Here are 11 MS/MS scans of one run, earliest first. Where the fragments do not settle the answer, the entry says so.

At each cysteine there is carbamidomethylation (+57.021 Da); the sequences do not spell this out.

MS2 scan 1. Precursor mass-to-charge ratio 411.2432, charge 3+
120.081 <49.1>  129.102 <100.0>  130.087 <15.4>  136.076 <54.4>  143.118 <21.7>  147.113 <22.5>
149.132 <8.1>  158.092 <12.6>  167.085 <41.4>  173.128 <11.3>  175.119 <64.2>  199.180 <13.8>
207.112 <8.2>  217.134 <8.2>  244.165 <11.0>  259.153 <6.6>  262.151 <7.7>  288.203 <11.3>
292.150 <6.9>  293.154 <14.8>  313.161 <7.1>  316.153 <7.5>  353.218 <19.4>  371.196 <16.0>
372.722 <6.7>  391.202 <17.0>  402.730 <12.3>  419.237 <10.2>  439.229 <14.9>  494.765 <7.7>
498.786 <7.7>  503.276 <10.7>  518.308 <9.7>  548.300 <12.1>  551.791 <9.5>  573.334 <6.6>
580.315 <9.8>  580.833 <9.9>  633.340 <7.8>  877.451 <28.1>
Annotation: {"120.081": "immonium F", "158.092": "y1-17", "175.119": "y1", "199.180": "a2", "262.151": "y2", "293.154": "y8^3", "439.229": "y8^2", "494.765": "y9-17^2", "503.276": "y9^2", "877.451": "y8"}
Peptide call: ILKPFGNSISR (confidence 0.99)
Matched intensity: 31%; Measured neutral mass: 1230.708 Da; Termini: one end was not made by the enzyme

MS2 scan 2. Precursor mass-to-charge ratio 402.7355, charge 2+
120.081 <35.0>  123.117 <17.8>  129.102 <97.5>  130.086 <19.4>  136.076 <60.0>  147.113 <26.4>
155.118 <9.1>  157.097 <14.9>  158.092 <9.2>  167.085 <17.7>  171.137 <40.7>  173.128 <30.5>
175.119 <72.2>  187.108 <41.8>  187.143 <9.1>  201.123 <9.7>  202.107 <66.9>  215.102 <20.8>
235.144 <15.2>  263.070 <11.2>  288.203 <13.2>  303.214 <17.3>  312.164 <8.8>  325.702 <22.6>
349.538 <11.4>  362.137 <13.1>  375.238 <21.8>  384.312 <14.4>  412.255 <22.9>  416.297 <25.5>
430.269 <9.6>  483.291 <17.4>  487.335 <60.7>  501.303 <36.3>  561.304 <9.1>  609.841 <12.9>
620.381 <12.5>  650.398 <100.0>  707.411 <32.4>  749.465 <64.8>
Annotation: {"129.102": "y1-18", "130.086": "y1-17", "147.113": "y1", "157.097": "a2", "620.381": "y5", "707.411": "y6"}
Peptide call: PSTMKIK (confidence 0.55); or PSTMKLK (confidence 0.10)
Mass alone cannot separate the I and L versions.
Measured neutral mass: 803.456 Da

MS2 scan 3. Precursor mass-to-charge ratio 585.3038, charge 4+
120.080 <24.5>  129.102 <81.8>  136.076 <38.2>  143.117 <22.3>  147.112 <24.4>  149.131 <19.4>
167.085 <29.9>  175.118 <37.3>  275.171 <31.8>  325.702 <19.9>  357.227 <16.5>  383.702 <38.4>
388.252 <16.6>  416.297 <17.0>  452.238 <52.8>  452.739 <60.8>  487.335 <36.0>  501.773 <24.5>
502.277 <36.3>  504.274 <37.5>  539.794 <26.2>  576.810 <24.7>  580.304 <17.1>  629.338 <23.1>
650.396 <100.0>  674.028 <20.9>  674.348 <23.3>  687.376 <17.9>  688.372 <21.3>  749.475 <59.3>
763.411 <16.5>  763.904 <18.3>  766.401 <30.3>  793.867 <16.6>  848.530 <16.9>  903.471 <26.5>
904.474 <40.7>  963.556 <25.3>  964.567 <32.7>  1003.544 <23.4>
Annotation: {"129.102": "y1-18", "136.076": "immonium Y", "147.112": "y1", "275.171": "y2", "325.702": "y5^2", "388.252": "y3", "650.396": "y5", "848.530": "y7"}
Peptide call: DVNCSVM(ox)GPQEKKVVVYLQK as its M+1 isotope (confidence 0.75)
Measured neutral mass: 2337.186 Da (M+1 peak)

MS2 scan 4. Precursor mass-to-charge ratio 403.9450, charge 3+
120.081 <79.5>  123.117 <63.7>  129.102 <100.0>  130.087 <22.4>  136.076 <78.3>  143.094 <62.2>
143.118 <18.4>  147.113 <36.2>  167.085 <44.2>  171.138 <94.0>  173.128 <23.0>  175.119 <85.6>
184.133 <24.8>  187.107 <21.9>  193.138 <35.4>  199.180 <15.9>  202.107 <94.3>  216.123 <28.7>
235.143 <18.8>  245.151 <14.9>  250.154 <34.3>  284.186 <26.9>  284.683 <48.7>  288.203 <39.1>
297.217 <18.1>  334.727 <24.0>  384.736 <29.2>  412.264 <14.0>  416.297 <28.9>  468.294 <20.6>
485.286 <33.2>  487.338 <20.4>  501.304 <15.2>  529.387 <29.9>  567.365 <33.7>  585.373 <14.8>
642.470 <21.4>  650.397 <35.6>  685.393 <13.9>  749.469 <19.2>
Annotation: {"175.119": "y1", "284.186": "b5^2", "288.203": "y2", "416.297": "y3", "468.294": "b4", "529.387": "y4", "567.365": "b5", "642.470": "y5"}
Peptide call: RLPTVLLKLR as its M+1 isotope (confidence 0.99)
Matched intensity: 19%; Measured neutral mass: 1208.813 Da (M+1 peak)

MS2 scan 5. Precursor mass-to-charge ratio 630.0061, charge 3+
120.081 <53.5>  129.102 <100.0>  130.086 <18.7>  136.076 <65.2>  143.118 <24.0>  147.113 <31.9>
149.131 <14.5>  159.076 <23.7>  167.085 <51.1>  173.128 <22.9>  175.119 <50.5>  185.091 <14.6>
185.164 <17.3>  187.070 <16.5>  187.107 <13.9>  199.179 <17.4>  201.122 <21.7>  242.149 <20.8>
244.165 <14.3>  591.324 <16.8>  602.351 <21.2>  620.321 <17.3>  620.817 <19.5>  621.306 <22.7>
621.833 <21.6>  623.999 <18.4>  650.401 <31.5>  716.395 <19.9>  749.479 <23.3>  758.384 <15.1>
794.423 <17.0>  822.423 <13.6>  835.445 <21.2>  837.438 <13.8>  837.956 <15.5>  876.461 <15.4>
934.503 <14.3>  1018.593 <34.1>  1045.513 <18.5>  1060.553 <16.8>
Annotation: {"120.081": "immonium F", "129.102": "y1-18", "130.086": "y1-17", "147.113": "y1", "185.091": "a2", "591.324": "y17^3", "623.999": "precursor-17^3", "835.445": "y8", "837.956": "y16^2", "934.503": "y9"}
Peptide call: DPSAVAKHFVALSTNTTK as its M+1 isotope (confidence 0.60)
Measured neutral mass: 1886.996 Da (M+1 peak)

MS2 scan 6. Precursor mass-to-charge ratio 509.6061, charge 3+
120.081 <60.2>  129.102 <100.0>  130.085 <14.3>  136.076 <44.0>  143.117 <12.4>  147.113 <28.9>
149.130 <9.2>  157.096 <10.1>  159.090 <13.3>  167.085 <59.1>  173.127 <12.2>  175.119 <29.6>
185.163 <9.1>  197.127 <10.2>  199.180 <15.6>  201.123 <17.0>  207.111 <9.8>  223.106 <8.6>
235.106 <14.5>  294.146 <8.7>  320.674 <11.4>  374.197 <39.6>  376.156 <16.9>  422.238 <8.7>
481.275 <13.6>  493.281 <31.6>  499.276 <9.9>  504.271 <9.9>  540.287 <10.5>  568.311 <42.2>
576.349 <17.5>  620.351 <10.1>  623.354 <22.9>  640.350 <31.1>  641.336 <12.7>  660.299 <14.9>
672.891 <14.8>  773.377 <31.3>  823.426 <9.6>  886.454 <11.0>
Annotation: {"120.081": "immonium F", "129.102": "y1-18", "130.085": "y1-17", "147.113": "y1", "235.106": "a2", "294.146": "y2", "320.674": "y5^2", "422.238": "y3", "493.281": "y4", "568.311": "y10^2", "576.349": "y5-64", "623.354": "y11-18^2", "640.350": "y5", "660.299": "b6", "773.377": "b7", "886.454": "b8"}
Peptide call: DFKPGDLIFAKM(ox)K as its M+1 isotope (confidence 0.99)
Matched intensity: 52%; Measured neutral mass: 1525.796 Da (M+1 peak)

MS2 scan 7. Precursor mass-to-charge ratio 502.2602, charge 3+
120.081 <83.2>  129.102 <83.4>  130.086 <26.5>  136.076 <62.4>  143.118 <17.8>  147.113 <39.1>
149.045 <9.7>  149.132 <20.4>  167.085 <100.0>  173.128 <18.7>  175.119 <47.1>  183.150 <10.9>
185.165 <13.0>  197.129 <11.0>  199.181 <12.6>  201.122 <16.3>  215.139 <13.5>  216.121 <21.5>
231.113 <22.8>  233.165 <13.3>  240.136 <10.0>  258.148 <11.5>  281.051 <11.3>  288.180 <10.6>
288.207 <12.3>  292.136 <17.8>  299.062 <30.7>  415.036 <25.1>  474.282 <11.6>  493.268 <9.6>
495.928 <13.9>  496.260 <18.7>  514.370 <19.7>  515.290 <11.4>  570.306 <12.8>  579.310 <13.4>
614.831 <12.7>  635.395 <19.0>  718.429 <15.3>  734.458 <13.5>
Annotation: {"120.081": "immonium F", "129.102": "y1-18", "130.086": "y1-17", "136.076": "immonium Y", "147.113": "y1", "201.122": "y2-17", "495.928": "precursor-18^3", "496.260": "precursor-17^3", "570.306": "y10-18^2", "579.310": "y10^2", "614.831": "y11^2", "635.395": "y6", "734.458": "y7"}
Peptide call: QFAEMYVAKFAAK as its M+1 isotope (confidence 0.80)
Measured neutral mass: 1503.759 Da (M+1 peak)

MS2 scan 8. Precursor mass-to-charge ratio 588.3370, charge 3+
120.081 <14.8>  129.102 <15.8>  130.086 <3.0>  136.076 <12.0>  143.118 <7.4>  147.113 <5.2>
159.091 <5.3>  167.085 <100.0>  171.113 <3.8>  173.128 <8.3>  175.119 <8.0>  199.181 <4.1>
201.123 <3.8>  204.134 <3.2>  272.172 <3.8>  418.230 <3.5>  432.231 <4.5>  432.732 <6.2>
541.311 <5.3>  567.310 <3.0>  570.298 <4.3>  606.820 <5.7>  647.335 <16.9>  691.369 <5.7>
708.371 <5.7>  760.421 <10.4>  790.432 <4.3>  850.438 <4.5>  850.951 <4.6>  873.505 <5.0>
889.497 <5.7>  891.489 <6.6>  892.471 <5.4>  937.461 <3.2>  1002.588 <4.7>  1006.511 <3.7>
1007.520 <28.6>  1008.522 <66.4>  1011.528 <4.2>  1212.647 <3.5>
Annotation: {"120.081": "immonium F", "129.102": "y1-18", "130.086": "y1-17", "147.113": "y1", "204.134": "y2", "647.335": "y7", "760.421": "y8", "790.432": "b6", "873.505": "y9", "889.497": "b7", "1002.588": "b8"}
Peptide call: ICQFKLVLLGESAVGK as its M+1 isotope (confidence 0.90)
Matched intensity: 21%; Measured neutral mass: 1761.989 Da (M+1 peak)

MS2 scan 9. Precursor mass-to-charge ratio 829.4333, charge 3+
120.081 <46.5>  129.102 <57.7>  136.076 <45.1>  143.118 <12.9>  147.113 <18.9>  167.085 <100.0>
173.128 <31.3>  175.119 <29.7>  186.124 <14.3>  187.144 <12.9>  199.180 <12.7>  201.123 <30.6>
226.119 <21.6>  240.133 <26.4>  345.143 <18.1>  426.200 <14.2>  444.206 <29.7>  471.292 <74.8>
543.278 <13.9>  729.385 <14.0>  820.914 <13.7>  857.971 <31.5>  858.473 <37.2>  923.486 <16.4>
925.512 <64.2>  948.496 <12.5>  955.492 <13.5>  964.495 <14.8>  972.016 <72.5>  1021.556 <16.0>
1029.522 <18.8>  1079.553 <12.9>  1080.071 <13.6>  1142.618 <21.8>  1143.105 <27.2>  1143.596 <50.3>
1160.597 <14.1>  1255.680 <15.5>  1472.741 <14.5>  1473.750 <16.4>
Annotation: {"129.102": "y1-18", "136.076": "immonium Y", "147.113": "y1", "173.128": "a2", "201.123": "b2", "226.119": "internal PQ", "240.133": "b3-18", "345.143": "internal TGAD", "426.200": "b5-18", "444.206": "b5", "471.292": "y4", "543.278": "b6", "857.971": "y15^2", "858.473": "y15^2 13C", "923.486": "y16^2", "972.016": "y17^2", "1021.556": "y18^2", "1029.522": "y9", "1142.618": "y10", "1143.105": "y21^2", "1255.680": "y11"}
Peptide call: VTGADVPMPYAKILEDNSIPQVK as its M+1 isotope (confidence 0.90)
Matched intensity: 57%; Measured neutral mass: 2485.278 Da (M+1 peak)

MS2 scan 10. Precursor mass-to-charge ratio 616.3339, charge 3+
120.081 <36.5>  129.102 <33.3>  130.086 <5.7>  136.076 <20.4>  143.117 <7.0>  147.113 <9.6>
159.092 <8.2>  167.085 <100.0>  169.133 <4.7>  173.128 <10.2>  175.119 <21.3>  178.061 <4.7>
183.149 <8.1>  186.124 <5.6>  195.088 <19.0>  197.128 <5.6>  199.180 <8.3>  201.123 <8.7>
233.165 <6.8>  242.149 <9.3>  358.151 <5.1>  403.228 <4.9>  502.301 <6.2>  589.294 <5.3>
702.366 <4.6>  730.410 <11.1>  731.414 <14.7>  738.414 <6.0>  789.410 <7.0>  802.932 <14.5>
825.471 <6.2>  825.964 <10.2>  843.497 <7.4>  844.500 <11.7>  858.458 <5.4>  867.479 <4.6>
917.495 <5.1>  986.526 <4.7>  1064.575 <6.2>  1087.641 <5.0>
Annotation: {"120.081": "immonium F", "159.092": "immonium W", "175.119": "y1", "242.149": "b2", "589.294": "y4", "702.366": "y5", "738.414": "y12^2", "789.410": "y6", "802.932": "y13^2", "858.458": "y14-17^2", "917.495": "y7", "1064.575": "y8"}
Peptide call: LQEALNLFKSIWNNR as its M+1 isotope (confidence 0.98)
Matched intensity: 27%; Measured neutral mass: 1845.980 Da (M+1 peak)

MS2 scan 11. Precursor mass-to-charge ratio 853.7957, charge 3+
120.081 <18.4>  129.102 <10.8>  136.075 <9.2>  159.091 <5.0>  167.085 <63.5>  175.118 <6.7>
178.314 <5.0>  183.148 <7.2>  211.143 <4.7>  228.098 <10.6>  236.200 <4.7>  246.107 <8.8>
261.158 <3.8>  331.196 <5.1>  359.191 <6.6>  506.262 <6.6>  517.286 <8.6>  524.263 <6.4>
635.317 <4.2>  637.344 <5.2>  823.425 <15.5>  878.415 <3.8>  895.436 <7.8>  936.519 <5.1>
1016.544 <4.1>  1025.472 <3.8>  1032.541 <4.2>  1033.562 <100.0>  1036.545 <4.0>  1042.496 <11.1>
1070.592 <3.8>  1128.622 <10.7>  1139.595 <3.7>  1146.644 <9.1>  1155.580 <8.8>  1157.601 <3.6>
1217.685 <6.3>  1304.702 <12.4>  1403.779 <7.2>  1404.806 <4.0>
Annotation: {"120.081": "immonium F", "136.075": "immonium Y", "159.091": "immonium W", "175.118": "y1", "183.148": "internal IP-28", "211.143": "internal IP", "228.098": "b3-18", "246.107": "b3", "261.158": "internal LF", "331.196": "a4", "359.191": "b4", "506.262": "b5", "517.286": "y7^2", "524.263": "y3", "635.317": "b6-18", "637.344": "y4", "823.425": "y5", "878.415": "b9-17", "895.436": "b9", "936.519": "y6", "1016.544": "y7-17", "1025.472": "b10-17", "1033.562": "y7", "1042.496": "b10", "1146.644": "y8", "1155.580": "b11", "1217.685": "y9", "1304.702": "y10", "1403.779": "y11"}
Peptide call: SSALFFGNAFIVSAIPIWLYWR as its M+1 isotope (confidence 0.99)
Matched intensity: 73%; Measured neutral mass: 2558.365 Da (M+1 peak)

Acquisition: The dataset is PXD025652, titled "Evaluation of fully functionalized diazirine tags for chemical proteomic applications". Material from Homo sapiens was analysed. Proteolytic enzyme: trypsin. Peptides were fragmented with HCD and the spectra were recorded on Orbitrap Fusion Lumos.